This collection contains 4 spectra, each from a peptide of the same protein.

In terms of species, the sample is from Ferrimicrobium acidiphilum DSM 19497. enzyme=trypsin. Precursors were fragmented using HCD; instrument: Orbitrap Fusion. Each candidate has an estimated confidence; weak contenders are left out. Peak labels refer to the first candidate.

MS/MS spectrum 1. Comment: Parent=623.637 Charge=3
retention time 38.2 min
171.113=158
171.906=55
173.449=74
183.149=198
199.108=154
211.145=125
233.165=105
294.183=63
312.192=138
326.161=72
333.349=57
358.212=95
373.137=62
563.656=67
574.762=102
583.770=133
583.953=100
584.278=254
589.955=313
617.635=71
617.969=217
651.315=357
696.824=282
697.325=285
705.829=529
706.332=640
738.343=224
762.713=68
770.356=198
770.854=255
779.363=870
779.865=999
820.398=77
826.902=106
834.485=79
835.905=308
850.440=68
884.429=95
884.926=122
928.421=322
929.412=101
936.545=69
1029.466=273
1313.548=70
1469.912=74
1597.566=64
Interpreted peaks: 779.865 (y12 2+ 13C) | 779.363 (y12 2+) | 706.332 (y11 2+ 13C) | 705.829 (y11 2+) | 651.315 (y5) | 928.421 (y7) | 589.955 (y14 3+) | 835.905 (y13 2+) | 697.325 (y11-NH3 2+) | 696.824 (y11-H2O 2+) | 1029.466 (y8) | 770.854 (y12-NH3 2+) | 738.343 (y6) | 617.969 (parent-NH3 3+) | 770.356 (y12-H2O 2+) | 183.149 (internal PI-CO) | 171.113 (a2) | 199.108 (b2) | 312.192 (b3) | 583.770 (y9 2+) | 211.145 (internal PI) | 884.926 (y14 2+ 13C) | 826.902 (y13-H2O 2+) | 574.762 (y9-H2O 2+) | 358.212 (internal PIF) | 884.429 (y14 2+) | 326.161 (y5 2+) | 617.635 (parent-H2O 3+) | 294.183 (b3-H2O)
Best candidate: TPIFPFHTW(kyn)SPDTYR
How sure: 0.90
Other contenders: n/a

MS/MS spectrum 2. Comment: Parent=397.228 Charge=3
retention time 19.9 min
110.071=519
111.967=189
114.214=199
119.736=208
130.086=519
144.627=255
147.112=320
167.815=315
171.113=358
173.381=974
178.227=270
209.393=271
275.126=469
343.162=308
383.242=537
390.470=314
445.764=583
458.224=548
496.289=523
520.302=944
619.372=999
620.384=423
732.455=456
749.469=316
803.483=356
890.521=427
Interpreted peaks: 619.372 (y5) | 520.302 (y4) | 445.764 (y8 2+) | 458.224 (b5) | 383.242 (y3) | 496.289 (y9 2+) | 110.071 (Imm-H) | 130.086 (y1-NH3) | 275.126 (internal HH) | 732.455 (y6) | 890.521 (y8) | 171.113 (a2) | 803.483 (y7) | 147.112 (y1)
Best candidate: PTTSAIVHHVK
How sure: 0.99
Other contenders: n/a

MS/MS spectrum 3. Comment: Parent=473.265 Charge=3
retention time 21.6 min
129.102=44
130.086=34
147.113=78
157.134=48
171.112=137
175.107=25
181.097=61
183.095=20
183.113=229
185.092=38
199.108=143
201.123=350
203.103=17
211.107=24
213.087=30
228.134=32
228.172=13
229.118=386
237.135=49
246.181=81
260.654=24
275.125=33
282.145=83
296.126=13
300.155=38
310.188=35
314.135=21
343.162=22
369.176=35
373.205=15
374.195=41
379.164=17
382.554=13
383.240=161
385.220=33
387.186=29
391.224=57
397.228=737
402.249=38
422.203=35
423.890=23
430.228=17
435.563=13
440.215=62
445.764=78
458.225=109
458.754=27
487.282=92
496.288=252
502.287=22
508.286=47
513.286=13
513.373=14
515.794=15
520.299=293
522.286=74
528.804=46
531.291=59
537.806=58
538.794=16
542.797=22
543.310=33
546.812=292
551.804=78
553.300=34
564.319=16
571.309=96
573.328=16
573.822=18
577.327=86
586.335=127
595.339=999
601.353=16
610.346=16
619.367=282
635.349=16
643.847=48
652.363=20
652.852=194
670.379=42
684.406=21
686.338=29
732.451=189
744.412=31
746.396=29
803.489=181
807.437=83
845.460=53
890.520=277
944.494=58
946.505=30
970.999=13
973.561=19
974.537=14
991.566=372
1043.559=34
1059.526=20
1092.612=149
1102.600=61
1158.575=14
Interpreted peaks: 595.339 (y11 2+) | 397.228 (y11 3+) | 229.118 (b2) | 991.566 (y9) | 201.123 (a2) | 520.299 (y4) | 546.812 (y10 2+) | 619.367 (y5) | 890.520 (y8) | 496.288 (y9 2+) | 652.852 (y12 2+) | 732.451 (y6) | 803.489 (y7) | 383.240 (y3) | 1092.612 (y10) | 199.108 (internal PT) | 171.112 (internal PT-CO) | 586.335 (y11-H2O 2+) | 458.225 (internal PTTSA) | 571.309 (internal PTTSAI) | 487.282 (y9-H2O 2+) | 282.145 (internal PTT-H2O) | 246.181 (y2) | 445.764 (y8 2+) | 147.113 (y1) | 181.097 (internal PT-H2O) | 537.806 (y10-H2O 2+) | 237.135 (internal VH) | 643.847 (y12-H2O 2+) | 129.102 (y1-H2O) | 374.195 (internal VHH) | 185.092 (internal N(deam)P-CO) | 402.249 (y7 2+) | 300.155 (internal PTT) | 310.188 (y5 2+) | 130.086 (y1-NH3) | 275.125 (internal HH) | 213.087 (internal N(deam)P) | 387.186 (internal PTTS) | 686.338 (b7) | 175.107 (internal TT-CO) | 211.107 (b2-H2O) | 260.654 (y4 2+) | 502.287 (y4-H2O) | 314.135 (internal N(deam)PT) | 973.561 (y9-H2O) | 203.103 (internal TT) | 974.537 (y9-NH3) | 228.172 (y2-H2O) | 296.126 (internal N(deam)PT-H2O)
Best candidate: IN(deam)PTTSAIVHHVK
How sure: 0.98
Other contenders: n/a

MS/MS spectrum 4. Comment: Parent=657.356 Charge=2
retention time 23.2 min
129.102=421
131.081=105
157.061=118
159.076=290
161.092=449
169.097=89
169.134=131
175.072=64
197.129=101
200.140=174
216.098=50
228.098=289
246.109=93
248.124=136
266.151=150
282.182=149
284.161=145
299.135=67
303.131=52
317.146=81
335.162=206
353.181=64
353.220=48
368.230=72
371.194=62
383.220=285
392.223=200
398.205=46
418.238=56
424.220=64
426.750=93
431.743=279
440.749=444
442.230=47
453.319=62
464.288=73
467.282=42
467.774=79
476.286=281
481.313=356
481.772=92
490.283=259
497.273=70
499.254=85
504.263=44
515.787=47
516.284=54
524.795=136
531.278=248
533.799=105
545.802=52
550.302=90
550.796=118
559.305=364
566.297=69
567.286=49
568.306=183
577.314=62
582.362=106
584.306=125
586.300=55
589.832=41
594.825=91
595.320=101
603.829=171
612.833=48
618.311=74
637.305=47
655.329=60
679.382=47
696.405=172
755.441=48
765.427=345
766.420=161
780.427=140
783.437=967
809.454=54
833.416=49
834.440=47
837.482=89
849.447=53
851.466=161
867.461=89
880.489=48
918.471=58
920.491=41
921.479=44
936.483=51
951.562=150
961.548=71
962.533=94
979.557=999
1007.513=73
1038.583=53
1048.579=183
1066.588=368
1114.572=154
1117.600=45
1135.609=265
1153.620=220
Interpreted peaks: 979.557 (b10) | 783.437 (b8) | 161.092 (y2) | 440.749 (b9 2+) | 1066.588 (b11) | 481.313 (b5) | 765.427 (b8-H2O) | 159.076 (internal SA) | 228.098 (internal SSA-H2O) | 383.220 (b8-H2O 2+) | 431.743 (b9-H2O 2+) | 1135.609 (b12-H2O) | 490.283 (b10 2+) | 531.278 (y6) | 1153.620 (b12) | 392.223 (b8 2+) | 568.306 (b12-H2O 2+) | 1048.579 (b11-H2O) | 200.140 (b2) | 696.405 (b7) | 603.829 (b13-H2O 2+) | 1114.572 (y12) | 951.562 (a10) | 266.151 (internal SPV-H2O) | 282.182 (internal PAL) | 284.161 (internal SPV) | 524.795 (b11-H2O 2+) | 248.124 (y3) | 169.134 (internal PV-CO) | 584.306 (internal PALTNS) | 157.061 (internal SS-H2O) | 582.362 (b6) | 131.081 (internal SA-CO) | 533.799 (b11 2+) | 197.129 (internal PV) | 962.533 (b10-NH3) | 246.109 (internal SSA) | 481.772 (b10-NH3 2+) | 169.097 (internal AP) | 317.146 (y4-H2O) | 618.311 (y7) | 464.288 (b5-NH3) | 368.230 (b4) | 961.548 (b10-H2O) | 497.273 (internal PALTN) | 299.135 (internal NSP) | 175.072 (internal SS) | 453.319 (a5) | 371.194 (internal SPVS) | 577.314 (b12 2+) | 303.131 (internal TNS) | 216.098 (internal TN) | 755.441 (a8) | 880.489 (b9) | 353.220 (internal APAL) | 612.833 (b13 2+) | 442.230 (internal PVSSA) | 679.382 (b7-NH3) | 398.205 (internal NSPV)
Best candidate: KAPALTNSPVSSAA
How sure: 0.99
Other contenders: n/a

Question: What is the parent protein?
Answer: NADH-quinone oxidoreductase subunit M (nuoM, A0A0D8FWL1).

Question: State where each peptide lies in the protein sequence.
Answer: TPIFPFHTWSPDTYR (225-239), INPTTSAIVHHVK (476-488), PTTSAIVHHVK (478-488), KAPALTNSPVSSAA (489-502).

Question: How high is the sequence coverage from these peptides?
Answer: 42 of its 511 residues (8%).